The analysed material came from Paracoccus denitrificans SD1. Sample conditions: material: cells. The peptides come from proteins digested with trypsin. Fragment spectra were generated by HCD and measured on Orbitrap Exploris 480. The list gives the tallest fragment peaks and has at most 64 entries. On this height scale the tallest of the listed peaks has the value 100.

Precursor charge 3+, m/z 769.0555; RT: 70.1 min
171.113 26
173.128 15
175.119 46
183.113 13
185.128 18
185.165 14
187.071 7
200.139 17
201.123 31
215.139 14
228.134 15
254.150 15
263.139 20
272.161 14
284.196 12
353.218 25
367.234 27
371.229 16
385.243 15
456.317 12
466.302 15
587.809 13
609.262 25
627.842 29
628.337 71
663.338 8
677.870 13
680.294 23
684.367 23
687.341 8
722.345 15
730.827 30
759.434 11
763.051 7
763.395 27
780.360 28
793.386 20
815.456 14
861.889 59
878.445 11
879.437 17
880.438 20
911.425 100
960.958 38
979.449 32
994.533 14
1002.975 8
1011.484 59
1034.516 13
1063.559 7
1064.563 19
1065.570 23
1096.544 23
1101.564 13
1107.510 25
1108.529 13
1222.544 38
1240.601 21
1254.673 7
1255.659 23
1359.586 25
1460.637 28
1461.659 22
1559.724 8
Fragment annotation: 175.119 -> y1 +R, 609.262 -> y5, 722.345 -> y6 +L, 793.386 -> y7 +A, 979.449 -> y9 +GE, 1107.510 -> y10 +Q, 1222.544 -> y11 +D, 1359.586 -> y12 +H, 680.294 -> y12++, 1460.637 -> y13 +T, 730.827 -> y13++, 1559.724 -> y14 +V, 780.360 -> y14++, 861.889 -> y15++ +Y, 911.425 -> y16++ +V, 960.958 -> y17++ +V, 1011.484 -> y18++ +T, 1096.544 -> y20++ +GI, 171.113 -> b2 +LG, 284.196 -> b3 +I, 385.243 -> b4 +T, 1002.975 -> y18-NH3++, 367.234 -> b4-H2O, 466.302 -> b5-H2O, 763.051 -> prec-H2O+++, 173.128 -> int TV-CO, 183.113 -> int TV-H2O, 185.128 -> int AL, 187.071 -> int GE, 201.123 -> int TV, 215.139 -> int IT, 254.150 -> int GIT-H2O, 263.139 -> int VY, 272.161 -> int GIT, 371.229 -> int GITV
Top candidate: LGITVVYVTHDQGEALTMSDR - favoured; IGITVVYVTHDQGEALTMSDR - outside chance
The sequence fits with Ile and with Leu.